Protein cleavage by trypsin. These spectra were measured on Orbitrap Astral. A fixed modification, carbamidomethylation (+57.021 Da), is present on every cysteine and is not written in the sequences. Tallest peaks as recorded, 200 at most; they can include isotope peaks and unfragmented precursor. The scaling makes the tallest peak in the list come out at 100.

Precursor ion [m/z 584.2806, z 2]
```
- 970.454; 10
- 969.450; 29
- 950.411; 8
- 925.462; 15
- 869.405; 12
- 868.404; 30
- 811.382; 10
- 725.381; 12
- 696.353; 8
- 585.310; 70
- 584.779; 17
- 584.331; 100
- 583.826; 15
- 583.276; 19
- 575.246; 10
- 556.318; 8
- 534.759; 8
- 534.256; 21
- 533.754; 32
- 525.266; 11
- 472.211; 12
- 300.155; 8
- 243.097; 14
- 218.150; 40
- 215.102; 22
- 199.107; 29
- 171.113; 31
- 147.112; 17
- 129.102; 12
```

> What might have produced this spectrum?
TPTGDLSYDAK, firm

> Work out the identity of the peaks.
y1-H2O (129.102) | y1 (147.112) | a2 (171.113) | b2 (199.107) | y2 (218.150) | b3 (300.155) | y10^2 (533.754) | y10^2 M+1 (534.256) | y10^2 M+2 (534.759) | y6 (696.353) | y7 (811.382) | y8 (868.404) | y8 M+1 (869.405) | b9 (950.411) | y9 (969.450) | y9 M+1 (970.454)

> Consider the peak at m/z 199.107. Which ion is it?
m/z 199.107 = b2; the first 2 residues (TP), charge 1+.

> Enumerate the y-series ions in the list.
y1, y2, y6, y7, y8, y9 and y10.